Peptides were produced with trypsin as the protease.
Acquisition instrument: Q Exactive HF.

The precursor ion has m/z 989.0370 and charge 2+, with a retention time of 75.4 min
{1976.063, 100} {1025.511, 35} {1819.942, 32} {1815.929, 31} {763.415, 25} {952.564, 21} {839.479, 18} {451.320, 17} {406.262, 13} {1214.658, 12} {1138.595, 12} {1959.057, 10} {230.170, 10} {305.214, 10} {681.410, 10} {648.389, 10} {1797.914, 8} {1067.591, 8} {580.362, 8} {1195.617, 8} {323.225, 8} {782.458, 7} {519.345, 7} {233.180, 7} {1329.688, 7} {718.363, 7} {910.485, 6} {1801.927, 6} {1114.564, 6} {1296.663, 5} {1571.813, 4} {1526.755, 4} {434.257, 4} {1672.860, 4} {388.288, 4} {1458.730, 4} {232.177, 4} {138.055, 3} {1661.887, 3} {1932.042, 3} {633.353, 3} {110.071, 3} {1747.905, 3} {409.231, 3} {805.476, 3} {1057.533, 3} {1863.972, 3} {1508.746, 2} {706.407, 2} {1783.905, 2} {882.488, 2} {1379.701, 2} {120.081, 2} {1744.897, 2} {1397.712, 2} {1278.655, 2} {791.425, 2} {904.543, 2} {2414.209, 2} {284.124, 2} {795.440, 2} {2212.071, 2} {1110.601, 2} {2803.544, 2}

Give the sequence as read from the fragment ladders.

The precursor sits at m/z 989.0370 with charge 2+, so the neutral mass is 1976.059 Da.

y ions read from the C-terminal end; the starting point is water plus a proton (19.018):
y1 451.320: +432.302 = K(+304.21)
y2 580.362: +129.042 = E
y3 681.410: +101.048 = T
y4 782.458: +101.048 = T
y5 839.479: +57.021 = G
y6 952.564: +113.085 = L/I
y7 1067.591: +115.027 = D
y8 1214.658: +147.067 = F
y9 1329.688: +115.030 = D
y10 1458.730: +129.042 = E
y11 1571.813: +113.083 = L/I
Last y ion to whole peptide (MH+): 405.25 = T with the terminal +304.21

Take a proton (1.007) as the start and read the b series from the N-terminus:
b1 406.262: +405.255 = T with the terminal +304.21
b2 519.345: +113.083 = L/I
b3 648.389: +129.044 = E
b4 763.415: +115.026 = D
b5 910.485: +147.070 = F
b6 1025.511: +115.026 = D
b7 1138.595: +113.084 = L/I
b8 1195.617: +57.022 = G
b9 1296.663: +101.046 = T
b10 1397.712: +101.049 = T
b11 1526.755: +129.043 = E
Going from the last b ion to the whole peptide (MH+ minus water): 432.30 = K(+304.21)

The match is the peptide (tmtpro)-TLEDFDLGTTEK(tmtpro). Its calculated mass is 1976.060 Da. Telling L from I takes more than these masses.

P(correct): 99%
Peak labels:
1025.511  b6
763.415  b4
952.564  y6
839.479  y5
451.320  y1
406.262  b1
1214.658  y8
1138.595  b7
305.214  cleaved tag
681.410  y3
648.389  b3
1067.591  y7
580.362  y2
1195.617  b8
782.458  y4
519.345  b2
1329.688  y9
910.485  b5
1296.663  b9
1571.813  y11
1526.755  b11
1458.730  y10
1508.746  b11-H2O
882.488  a5
1379.701  b10-H2O
120.081  immonium F
1397.712  b10
1278.655  b9-H2O
1110.601  a7